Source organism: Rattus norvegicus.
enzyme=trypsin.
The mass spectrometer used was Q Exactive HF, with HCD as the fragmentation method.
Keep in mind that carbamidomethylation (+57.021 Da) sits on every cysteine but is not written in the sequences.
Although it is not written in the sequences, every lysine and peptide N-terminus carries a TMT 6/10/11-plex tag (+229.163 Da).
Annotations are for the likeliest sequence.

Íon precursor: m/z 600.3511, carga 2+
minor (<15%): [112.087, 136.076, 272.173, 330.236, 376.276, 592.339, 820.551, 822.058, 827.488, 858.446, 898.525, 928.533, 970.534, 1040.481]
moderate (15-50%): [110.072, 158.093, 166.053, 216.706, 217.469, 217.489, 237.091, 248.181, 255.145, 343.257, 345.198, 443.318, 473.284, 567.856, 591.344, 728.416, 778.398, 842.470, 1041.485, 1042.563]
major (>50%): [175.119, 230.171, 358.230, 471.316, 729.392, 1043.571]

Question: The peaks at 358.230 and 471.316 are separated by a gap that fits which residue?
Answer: A residue mass of 113.084, that of leucine or isoleucine (L/I), matches the observed gap of 113.086.

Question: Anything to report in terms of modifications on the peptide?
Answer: The answer is no.

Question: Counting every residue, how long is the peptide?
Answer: 9 residues in total.

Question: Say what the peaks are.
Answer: y1 175.12, y2 272.17, y7 729.39, y8 842.47, b1 358.23, b2 471.32, b7 928.53, y1-NH3 158.09, y2-NH3 255.15, a1 330.24, a2 443.32, parent-H2O^2 591.34, imm. R-NH3 112.09, whole tag 230.17

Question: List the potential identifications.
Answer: QIPVSSSPR
Est. probability: 0.98
Runners-up: none found